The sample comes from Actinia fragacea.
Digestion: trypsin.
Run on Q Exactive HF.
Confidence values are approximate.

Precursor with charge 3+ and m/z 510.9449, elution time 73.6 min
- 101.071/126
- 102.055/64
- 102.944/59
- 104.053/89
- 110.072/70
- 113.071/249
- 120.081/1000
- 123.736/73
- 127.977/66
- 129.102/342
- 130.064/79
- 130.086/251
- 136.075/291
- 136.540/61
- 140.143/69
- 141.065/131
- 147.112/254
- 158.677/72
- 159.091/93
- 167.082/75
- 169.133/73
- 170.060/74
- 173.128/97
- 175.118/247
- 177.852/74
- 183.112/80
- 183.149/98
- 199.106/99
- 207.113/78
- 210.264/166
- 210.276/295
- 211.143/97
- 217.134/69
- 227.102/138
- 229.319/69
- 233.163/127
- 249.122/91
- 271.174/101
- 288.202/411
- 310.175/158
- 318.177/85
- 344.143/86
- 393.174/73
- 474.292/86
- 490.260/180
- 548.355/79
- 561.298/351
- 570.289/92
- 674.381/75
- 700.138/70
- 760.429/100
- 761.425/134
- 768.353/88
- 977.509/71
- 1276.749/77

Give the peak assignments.
175.118 -> y1; 288.202 -> y2; 490.260 -> y4; 561.298 -> y5; 674.381 -> y6; 570.289 -> b5; 271.174 -> y2-NH3; 217.134 -> a2; 102.055 -> Imm-E; 120.081 -> Imm-F

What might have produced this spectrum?
FPVPEISSLASDIR (prob. 99%)

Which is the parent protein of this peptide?
Uncharacterized protein LOC116293739 (LOC116293739, A0A6P8HWM3, Actinia tenebrosa), residues 38 to 51.

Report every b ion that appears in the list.
b5.